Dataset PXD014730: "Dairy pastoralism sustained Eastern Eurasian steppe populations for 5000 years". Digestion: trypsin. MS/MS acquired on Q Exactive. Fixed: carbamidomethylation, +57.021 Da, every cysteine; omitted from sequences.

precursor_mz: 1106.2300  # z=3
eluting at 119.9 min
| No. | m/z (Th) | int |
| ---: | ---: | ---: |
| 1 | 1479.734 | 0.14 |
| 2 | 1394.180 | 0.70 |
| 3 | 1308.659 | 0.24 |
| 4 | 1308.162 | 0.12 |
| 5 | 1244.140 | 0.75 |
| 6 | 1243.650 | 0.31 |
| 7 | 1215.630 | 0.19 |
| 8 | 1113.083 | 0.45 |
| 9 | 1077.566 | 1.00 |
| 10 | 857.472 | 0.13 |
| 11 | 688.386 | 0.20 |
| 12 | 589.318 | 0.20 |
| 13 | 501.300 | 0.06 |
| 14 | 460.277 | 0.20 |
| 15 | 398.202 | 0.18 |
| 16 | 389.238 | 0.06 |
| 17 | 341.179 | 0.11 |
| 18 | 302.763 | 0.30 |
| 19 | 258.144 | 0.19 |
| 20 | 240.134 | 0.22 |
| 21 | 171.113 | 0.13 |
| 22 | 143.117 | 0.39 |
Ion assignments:
ion	m/z
y3 +IEK	389.238
y4 +A	460.277
y5 +E	589.318
y6 +V	688.386
y15²⁺	857.472
y19²⁺	1077.566
y20²⁺ +A	1113.083
y23²⁺ +GGF	1243.650
y24²⁺ +E	1308.162
y26²⁺ +GD	1394.180
b2 +GL	171.113
b3 +S	258.144
b3-H2O	240.134
b4-H2O	341.179
b5-H2O	398.202
a2	143.117
y24²⁺ iso1	1308.659
Call: GLSTGLGDEGGFAPN[+0.9840]LDSNREALELIVEAIEK selected as M+1
Assignment confidence: 85%
Explained intensity: 77%; Bond coverage: 12 of 31; Observed mass: 3315.668 Da (M+1 peak); Order not shown by the fragments: G1-L2, T4-L6, G7-D8, G10-F12, P14-D17, S18-I26, I30-K32